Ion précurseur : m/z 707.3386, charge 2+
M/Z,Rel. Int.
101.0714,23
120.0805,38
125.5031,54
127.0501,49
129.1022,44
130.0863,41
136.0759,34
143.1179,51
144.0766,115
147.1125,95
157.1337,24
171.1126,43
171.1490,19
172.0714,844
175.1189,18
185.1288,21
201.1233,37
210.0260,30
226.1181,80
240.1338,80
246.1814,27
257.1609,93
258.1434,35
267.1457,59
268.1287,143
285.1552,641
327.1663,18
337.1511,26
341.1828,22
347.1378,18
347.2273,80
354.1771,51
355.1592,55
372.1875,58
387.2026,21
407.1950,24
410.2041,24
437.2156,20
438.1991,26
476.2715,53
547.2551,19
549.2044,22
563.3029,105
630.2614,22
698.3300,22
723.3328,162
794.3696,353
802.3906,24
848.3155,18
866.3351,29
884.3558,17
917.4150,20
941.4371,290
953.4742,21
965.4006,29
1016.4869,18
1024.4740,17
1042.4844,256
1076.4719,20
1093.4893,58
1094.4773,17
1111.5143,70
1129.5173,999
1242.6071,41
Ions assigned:
y1 +K	147.1125
y2 +V	246.1814
y3 +T	347.2273
y4 +E	476.2715
y5 +S	563.3029
y6 +C[+57.0215]	723.3328
y7 +A	794.3696
y8 +F	941.4371
y9 +T	1042.4844
y10 +S	1129.5173
y11 +I	1242.6071
b2 +NG	172.0714
b3 +I	285.1552
b4 +S	372.1875
y1-18	129.1022
y1-17	130.0863
y9-18	1024.4740
y10-18	1111.5143
b3-18	267.1457
b3-17	268.1287
b4-18	354.1771
b4-17	355.1592
a2	144.0766
a3	257.1609
p-18^2	698.3300
internal GI-28	143.1179
internal GI	171.1126
internal IS	201.1233
internal GIS-18	240.1338
internal GIS	258.1434
internal STFA	407.1950
imm. F	120.0805
Top hit: NGISTFAC[+57.0215]SETVK (99%)
Formula: C59H96N16O22S
Matched intensity: 85%
Residues the ladder does not order: N1-G2

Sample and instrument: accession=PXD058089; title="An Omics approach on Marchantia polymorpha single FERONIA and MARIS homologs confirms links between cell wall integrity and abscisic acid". Organism of origin: Marchantia polymorpha. Conditions of this sample: run type: fraction series; material: thallus with rhizoids; pooled conditions: Tak-1, Tak-2, Mpfer-1, Mpmri-1; extract: strong cation exchange fractionation; fraction: SCX fraction 5. Digest: trypsin. Which instrument and fragmentation? Q Exactive Plus and HCD.